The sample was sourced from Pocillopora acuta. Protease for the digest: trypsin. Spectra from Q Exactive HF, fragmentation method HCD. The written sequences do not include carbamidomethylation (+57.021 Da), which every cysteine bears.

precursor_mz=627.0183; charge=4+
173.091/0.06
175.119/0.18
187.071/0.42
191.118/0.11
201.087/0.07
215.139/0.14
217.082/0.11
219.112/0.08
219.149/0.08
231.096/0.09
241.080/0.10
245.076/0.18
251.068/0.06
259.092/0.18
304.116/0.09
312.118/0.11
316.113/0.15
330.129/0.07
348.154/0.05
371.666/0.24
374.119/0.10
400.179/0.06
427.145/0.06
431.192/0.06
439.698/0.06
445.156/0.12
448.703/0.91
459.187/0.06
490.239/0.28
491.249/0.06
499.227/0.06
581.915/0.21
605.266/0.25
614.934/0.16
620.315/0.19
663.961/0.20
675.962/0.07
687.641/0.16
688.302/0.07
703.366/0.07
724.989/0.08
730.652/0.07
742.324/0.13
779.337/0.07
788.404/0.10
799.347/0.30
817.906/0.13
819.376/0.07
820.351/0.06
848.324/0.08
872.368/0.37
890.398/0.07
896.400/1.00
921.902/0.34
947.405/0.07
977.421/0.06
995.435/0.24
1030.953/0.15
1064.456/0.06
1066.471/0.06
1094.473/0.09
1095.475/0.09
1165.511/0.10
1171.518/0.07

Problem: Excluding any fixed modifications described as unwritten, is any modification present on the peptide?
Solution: No, none.

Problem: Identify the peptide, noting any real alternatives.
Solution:
  ADEEAFVADRDDSSTPGHDWER, probability 0.99

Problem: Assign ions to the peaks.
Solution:
y7 896.400
y7(2+) 448.703
b2 187.071
y15(2+) 872.368
y16(2+) 921.902
y6 799.347
y3 490.239
y4 605.266
y5(2+) 371.666
y17(2+) 995.435
y15(3+) 581.915
y17(3+) 663.961
int DE 245.076
y1 175.119
int EE 259.092
y16(3+) 614.934
y18(3+) 687.641
y18(2+) 1030.953
b3 316.113
y5 742.324
b4 445.156
int DE-28 217.082
int AF-28 191.118
int EEA-18 312.118
int EE-18 241.080
int DEE 374.119
y19(2+) 1095.475
int EE-28 231.096
int AF 219.112
y13(2+) 779.337
y19(3+) 730.652
int EA 201.087
int EEA 330.129
y10 1171.518
b4-18 427.145
y6(2+) 400.179
int EA-28 173.091
y8(2+) 499.227
y7-18(2+) 439.698
y9-18 1066.471
int EAF 348.154

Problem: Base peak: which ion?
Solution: What appears at m/z 896.400 is y7, namely the last 7 residues (PGHDWER), charge 1+.